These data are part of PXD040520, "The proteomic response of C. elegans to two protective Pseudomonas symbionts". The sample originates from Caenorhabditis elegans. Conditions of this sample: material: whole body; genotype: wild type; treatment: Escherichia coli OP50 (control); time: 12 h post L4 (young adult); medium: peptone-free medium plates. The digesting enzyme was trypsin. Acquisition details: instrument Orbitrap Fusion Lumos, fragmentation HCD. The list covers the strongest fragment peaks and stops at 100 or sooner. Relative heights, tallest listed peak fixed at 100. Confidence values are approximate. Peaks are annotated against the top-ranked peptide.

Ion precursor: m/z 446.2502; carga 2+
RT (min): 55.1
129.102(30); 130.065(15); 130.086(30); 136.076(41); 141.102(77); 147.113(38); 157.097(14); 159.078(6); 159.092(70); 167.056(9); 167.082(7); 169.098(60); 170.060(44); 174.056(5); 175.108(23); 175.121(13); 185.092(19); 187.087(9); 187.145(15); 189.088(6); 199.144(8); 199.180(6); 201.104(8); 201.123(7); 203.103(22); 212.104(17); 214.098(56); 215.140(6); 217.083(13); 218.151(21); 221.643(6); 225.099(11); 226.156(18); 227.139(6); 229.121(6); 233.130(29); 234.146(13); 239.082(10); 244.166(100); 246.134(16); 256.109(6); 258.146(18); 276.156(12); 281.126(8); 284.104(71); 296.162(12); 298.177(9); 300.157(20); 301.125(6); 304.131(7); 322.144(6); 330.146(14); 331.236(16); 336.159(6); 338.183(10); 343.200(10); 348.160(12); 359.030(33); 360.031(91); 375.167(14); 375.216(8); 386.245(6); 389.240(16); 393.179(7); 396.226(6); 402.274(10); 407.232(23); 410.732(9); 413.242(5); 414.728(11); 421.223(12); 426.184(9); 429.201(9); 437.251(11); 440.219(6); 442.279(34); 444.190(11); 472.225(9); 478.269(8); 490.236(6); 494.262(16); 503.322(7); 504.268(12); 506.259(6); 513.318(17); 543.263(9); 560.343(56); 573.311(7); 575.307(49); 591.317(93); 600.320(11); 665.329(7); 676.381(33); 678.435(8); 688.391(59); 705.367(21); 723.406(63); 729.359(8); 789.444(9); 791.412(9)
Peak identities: 147.113: y1; 218.151: y2; 331.236: y3; 402.274: y4; 503.322: y5; 560.343: y6; 723.406: y7; 169.098: b2; 490.236: b5; 129.102: y1-H2O; 130.086: y1-NH3; 201.123: y2-NH3; 472.225: b5-H2O; 543.263: b6-H2O; 141.102: a2; 437.251: parent-H2O²⁺; 304.131: internal YGT-H2O; 322.144: internal YGT; 343.200: internal GTAL; 393.179: internal AYGT; 136.076: immonium Y
Suggested sequence: [Delta:H(2)C(2)]-AAYGTALAK
Chance of being right: 80%
Next best: other (prob. 20%)
Observed mass: 890.486 Da